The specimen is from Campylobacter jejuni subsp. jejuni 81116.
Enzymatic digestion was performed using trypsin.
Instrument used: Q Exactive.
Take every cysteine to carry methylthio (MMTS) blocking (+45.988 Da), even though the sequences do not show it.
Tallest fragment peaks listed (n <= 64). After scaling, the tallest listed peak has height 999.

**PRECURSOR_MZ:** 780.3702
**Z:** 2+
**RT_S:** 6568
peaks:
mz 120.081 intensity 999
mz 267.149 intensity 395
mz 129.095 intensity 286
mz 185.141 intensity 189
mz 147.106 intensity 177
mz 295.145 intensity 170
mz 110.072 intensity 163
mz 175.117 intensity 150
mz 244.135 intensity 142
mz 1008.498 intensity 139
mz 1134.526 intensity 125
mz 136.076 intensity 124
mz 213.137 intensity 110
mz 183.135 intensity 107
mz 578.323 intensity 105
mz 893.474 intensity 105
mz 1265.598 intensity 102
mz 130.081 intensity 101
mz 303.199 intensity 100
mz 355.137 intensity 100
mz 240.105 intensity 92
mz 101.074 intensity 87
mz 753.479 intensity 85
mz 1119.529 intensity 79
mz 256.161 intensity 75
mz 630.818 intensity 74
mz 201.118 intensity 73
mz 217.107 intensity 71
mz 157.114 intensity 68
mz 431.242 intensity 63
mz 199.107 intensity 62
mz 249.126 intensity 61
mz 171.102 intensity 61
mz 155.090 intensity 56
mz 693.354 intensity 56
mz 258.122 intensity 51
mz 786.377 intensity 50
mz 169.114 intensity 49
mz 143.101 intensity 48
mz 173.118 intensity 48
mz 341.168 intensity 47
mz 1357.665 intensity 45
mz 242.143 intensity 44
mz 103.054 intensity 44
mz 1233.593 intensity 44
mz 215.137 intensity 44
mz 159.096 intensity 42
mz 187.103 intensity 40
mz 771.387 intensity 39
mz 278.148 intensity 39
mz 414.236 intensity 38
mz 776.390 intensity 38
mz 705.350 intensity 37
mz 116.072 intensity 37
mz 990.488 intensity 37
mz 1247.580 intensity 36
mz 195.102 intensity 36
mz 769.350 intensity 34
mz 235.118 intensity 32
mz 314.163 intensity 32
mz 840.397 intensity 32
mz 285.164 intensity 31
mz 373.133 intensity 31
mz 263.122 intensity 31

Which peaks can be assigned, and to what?
immonium F at 120.081; a2 at 267.149; b2 at 295.145; y3 at 303.199; int(EQD) at 373.133; y4-NH3 at 414.236; y5 at 578.323; y6 at 693.354; y8 at 893.474; y9-H2O at 990.488; y9 at 1008.498; y10-NH3 at 1119.529; y11-H2O at 1247.580; y11 at 1265.598

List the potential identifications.
FFEQDLSDFQGVK (0.99)

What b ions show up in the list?
b2.

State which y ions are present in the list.
y3, y5, y6, y8, y9 and y11.

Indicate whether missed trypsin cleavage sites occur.
Missed cleavages: none.

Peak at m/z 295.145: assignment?
The peak at m/z 295.145 is assigned to b2, which represents the first 2 residues (FF), charge 1+.